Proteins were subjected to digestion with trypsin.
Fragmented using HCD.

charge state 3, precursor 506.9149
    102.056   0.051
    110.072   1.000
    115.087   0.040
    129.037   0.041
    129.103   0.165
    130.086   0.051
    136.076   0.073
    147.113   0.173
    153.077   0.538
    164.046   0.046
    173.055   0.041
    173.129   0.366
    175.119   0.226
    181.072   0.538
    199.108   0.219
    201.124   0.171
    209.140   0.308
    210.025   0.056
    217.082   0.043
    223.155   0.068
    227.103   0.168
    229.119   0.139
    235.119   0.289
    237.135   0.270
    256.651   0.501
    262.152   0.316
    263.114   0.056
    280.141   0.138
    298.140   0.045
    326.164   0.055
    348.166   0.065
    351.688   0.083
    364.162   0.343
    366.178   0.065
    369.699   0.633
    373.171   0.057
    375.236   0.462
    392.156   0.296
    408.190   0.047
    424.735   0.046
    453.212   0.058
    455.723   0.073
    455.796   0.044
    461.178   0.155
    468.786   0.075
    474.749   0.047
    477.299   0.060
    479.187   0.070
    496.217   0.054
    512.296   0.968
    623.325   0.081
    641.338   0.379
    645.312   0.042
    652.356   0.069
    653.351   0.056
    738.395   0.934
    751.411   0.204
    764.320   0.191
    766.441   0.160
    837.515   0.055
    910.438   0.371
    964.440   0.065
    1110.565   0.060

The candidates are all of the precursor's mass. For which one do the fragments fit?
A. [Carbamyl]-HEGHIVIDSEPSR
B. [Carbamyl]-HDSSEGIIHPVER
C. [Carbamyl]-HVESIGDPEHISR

C fits best.

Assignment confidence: 0.85
Fragment assignments: 102.06 is immonium E; 110.07 is immonium H; 153.08 is a1; 173.06 is int(GD); 173.13 is int(SI-28); 175.12 is y1; 181.07 is b1; 199.11 is int(PE-28); 201.12 is int(SI); 217.08 is int(ES); 227.10 is int(PE); 229.12 is int(VE); 256.65 is y4^2; 262.15 is y2; 280.14 is b2; 364.16 is int(PEH); 369.70 is y6^2; 373.17 is int(SIGD); 375.24 is y3; 455.72 is y8^2; 479.19 is int(DPEH); 496.22 is b4; 512.30 is y4; 623.33 is y5-18; 641.34 is y5; 738.40 is y6; 910.44 is y8; 1110.57 is y10